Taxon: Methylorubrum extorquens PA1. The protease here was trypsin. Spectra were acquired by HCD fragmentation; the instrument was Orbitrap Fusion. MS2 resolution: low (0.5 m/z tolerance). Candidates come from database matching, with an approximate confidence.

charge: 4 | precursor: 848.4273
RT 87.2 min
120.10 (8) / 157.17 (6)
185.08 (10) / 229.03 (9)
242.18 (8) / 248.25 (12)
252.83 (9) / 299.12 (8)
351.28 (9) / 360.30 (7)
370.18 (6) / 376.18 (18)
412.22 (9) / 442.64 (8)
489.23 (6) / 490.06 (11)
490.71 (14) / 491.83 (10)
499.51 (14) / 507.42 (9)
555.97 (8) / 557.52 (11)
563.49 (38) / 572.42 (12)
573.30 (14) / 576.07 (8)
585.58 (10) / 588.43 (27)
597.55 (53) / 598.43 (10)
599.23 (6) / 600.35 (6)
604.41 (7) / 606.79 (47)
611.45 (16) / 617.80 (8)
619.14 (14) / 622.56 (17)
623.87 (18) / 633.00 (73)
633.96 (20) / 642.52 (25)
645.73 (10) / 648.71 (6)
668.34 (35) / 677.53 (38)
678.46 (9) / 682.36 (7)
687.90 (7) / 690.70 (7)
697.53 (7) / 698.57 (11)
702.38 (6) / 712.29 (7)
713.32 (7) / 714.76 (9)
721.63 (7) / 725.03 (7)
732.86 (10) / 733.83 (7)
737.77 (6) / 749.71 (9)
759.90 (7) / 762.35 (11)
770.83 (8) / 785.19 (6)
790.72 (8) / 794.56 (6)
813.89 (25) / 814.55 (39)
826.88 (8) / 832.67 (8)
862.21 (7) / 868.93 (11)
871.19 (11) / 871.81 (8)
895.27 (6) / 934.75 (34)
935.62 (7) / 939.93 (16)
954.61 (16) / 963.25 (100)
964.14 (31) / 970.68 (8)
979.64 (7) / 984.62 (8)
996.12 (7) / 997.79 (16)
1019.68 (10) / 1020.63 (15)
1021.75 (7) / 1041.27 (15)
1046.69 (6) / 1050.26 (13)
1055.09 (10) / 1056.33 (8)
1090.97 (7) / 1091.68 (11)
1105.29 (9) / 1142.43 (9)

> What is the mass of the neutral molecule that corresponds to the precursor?
A neutral mass of 3389.680 Da follows from (m/z − 1.00728) × 4.

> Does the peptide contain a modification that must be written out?
No modifications to list.

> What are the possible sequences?
HDAGPGSPYDLTAAIGQISDEVAPREGEPVITK
Confidence: high, 99%

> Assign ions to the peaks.
y2 (248.25), y5 (557.52), y10++ (563.49), y15++ (813.89), y17++ (934.75), y18++ (963.25), y19++ (1019.68), y20++ (1055.09), b8++ (360.30), b10++ (499.51), b14++ (677.53), b16++ (762.35)

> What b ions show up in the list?
b8, b10, b14 and b16.

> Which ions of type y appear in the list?
y2, y5, y10, y15, y17, y18, y19 and y20.

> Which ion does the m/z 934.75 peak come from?
mz=934.75; ion=y17++; description=the last 17 residues (QISDEVAPREGEPVITK), charge 2+